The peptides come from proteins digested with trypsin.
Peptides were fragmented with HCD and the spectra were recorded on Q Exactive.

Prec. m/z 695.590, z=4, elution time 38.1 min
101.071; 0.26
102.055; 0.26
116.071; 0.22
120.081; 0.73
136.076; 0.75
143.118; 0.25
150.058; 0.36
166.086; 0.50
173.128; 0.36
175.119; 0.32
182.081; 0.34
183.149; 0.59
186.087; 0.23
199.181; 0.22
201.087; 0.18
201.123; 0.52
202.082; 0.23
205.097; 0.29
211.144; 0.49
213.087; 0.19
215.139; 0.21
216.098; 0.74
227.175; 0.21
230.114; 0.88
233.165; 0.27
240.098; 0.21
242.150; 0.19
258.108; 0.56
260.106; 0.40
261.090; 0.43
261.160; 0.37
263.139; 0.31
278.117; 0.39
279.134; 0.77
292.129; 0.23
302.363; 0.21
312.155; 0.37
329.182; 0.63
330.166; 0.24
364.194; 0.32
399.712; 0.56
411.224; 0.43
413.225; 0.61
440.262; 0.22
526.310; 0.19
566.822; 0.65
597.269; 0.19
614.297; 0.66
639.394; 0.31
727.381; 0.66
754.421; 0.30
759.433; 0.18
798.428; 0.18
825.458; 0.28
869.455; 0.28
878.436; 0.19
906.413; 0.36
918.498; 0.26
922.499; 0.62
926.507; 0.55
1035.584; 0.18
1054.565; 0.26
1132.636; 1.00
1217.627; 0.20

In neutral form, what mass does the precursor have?
Result 2778.331 Da; calc: (m/z − 1.00728) × 4.

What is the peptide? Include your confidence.
QM[+15.9949]IGPALAAVNSDYDYQTADLITHR (prob. 98%)

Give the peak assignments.
- 101.071: a1
- 136.076: imm. Y
- 175.119: y1
- 242.150: AAV internal
- 413.225: y3
- 526.310: y4
- 597.269: b6-NH3
- 614.297: b6
- 639.394: y5
- 727.381: b7
- 754.421: y6
- 825.458: y7
- 869.455: b9
- 906.413: y15(2+)
- 926.507: y8
- 1054.565: y9
- 1217.627: y10

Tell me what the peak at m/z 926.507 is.
The annotation at m/z 926.507 is y8, which stands for the last 8 residues (TADLITHR), charge 1+.

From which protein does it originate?
Lpg1974 family pore-forming outer membrane protein (O6C86_10850, A0AAP3HGA8), residues 132 to 156.

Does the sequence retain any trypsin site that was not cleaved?
Zero missed sites.

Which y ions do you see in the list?
y1, y3, y4, y5, y6, y7, y8, y9, y10 and y15.